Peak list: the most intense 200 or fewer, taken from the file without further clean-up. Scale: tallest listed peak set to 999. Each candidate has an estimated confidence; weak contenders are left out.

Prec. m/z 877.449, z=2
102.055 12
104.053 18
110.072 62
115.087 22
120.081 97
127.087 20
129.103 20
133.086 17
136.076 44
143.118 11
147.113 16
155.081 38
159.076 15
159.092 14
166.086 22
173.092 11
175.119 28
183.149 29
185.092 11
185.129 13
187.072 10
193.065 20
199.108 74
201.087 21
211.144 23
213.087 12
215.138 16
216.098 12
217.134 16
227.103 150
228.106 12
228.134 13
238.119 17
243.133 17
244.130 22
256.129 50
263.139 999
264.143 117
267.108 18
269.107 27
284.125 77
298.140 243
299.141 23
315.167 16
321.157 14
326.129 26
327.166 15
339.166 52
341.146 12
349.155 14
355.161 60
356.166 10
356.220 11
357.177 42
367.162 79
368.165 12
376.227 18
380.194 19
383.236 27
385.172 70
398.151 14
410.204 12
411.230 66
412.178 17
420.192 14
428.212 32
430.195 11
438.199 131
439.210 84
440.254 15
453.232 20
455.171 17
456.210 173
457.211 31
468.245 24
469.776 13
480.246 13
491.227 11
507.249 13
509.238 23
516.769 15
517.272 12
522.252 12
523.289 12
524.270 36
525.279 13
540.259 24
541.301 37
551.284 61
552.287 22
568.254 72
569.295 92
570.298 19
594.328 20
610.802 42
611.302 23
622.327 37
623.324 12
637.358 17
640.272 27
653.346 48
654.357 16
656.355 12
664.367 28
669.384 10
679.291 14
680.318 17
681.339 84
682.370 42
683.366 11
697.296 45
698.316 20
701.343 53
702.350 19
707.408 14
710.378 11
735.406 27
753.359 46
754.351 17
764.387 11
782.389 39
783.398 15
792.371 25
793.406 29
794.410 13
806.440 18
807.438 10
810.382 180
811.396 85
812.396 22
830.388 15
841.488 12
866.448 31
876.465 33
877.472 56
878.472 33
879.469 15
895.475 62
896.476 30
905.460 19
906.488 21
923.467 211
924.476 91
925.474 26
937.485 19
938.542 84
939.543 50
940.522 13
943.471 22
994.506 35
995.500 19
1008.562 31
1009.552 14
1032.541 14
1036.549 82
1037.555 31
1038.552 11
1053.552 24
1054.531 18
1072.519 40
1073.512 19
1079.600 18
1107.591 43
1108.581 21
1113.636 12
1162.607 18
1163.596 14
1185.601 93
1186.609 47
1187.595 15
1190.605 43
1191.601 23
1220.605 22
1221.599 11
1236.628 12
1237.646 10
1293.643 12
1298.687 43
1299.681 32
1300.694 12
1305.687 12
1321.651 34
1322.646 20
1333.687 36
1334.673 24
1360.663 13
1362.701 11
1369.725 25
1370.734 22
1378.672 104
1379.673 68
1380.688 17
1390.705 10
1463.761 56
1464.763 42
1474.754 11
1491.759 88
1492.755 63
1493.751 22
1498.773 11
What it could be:
* TGPEAILELEHMGLPF - 98%
Modified residues: none; Formula: C80H124N18O24S; Share of listed intensity explained: 59%; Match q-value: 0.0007; Measured neutral mass: 1752.883 Da; Termini: one end was not made by the enzyme
Annotation:
263.14  y2+
298.14  internal-PEA
456.21  b5+
227.10  internal-PE
438.20  b5-H2O+
264.14  y2+ 13C
1378.67  b13+
120.08  Imm-F
1185.60  y10+
569.30  b6+
1491.76  b14+
439.21  internal-HMGL
367.16  b4-H2O+
284.13  internal-GPE
199.11  internal-PE-CO
385.17  b4+
1379.67  b13+ 13C
1492.76  b14+ 13C
110.07  Imm-H
551.28  b6-H2O+
355.16  internal-GPEA
1463.76  a14+
701.34  y6+
256.13  b3+
1186.61  y10+ 13C
1298.69  y11+
1190.61  b11+
1464.76  a14+ 13C
357.18  a4+
682.37  b7+
1072.52  y9+
155.08  internal-GP
541.30  a6+
1321.65  b12+
428.21  a5+
1299.68  y11+ 13C
457.21  b5+ 13C
793.41  b8-H2O+
183.15  internal-LP-CO
664.37  b7-H2O+
269.11  internal-HM
326.13  internal-HMG
1369.73  y12+
1053.55  b10+
211.14  internal-LP
509.24  internal-ELEH
299.14  internal-PEA 13C
1191.60  b11+ 13C
943.47  y8+
1370.73  y12+ 13C
1493.75  b14+ 13C2
166.09  y1+
552.29  b6-H2O+ 13C
201.09  internal-EA
906.49  b9-H2O+
1322.65  b12+ 13C
127.09  internal-GP-CO
570.30  b6+ 13C
380.19  internal-LEH
702.35  y6+ 13C
267.11  internal-EH
104.05  Imm-M
376.23  y3+
1162.61  a11+
1380.69  b13+ 13C2
238.12  b3-H2O+
243.13  internal-LE
455.17  internal-EHMG
215.14  internal-LE-CO
159.08  b2+
830.39  y7+
398.15  internal-EHM
228.13  a3+
1360.66  b13-H2O+
185.13  internal-AI
794.41  b8-H2O+ 13C
1300.69  y11+ 13C2
228.11  internal-PE 13C
102.06  Imm-E
368.17  b4-H2O+ 13C
356.22  internal-ILE
1498.77  y13+
173.09  internal-EA-CO
356.17  internal-GPEA 13C

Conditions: The digest was prepared with trypsin. Run on Q Exactive.